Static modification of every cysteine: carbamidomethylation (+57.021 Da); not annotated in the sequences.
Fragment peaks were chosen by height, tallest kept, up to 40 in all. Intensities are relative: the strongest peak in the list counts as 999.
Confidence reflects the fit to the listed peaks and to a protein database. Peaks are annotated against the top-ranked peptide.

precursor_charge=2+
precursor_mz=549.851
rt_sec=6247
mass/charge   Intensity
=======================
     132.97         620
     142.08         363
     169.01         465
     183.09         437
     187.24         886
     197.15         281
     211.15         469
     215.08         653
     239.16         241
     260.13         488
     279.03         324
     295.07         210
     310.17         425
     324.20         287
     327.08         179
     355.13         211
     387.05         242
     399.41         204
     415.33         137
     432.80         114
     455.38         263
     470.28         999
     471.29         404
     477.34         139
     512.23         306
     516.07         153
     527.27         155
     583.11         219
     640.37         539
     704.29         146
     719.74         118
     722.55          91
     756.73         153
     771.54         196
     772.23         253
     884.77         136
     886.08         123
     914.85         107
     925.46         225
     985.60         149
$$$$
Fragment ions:
470.28	y(4)
187.24	a(2)
215.08	b(2)
640.37	y(6)
260.13	y(2)
310.17	b(3)-H2O
471.29	y(4) 13C
197.15	b(2)-H2O
355.13	y(3)-H2O
771.54	y(7)
985.60	y(9)
Candidate peptides:
* ITLMGIPILK: 0.99
Modified residues: none | Elemental formula: C52H95N11O12S | Theoretical neutral mass: 1097.6882 Da | Cleavages seen: 6 of 9 | Measured neutral mass: 1097.687 Da | Order not fixed by the main ion series: G5-I6, P7-I8, L9-K10

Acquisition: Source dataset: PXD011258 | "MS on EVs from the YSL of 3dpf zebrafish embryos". The origin of the sample is Danio rerio. The protease used was trypsin. These are HCD spectra acquired on LTQ Orbitrap. Fragment tolerance: 0.5 m/z.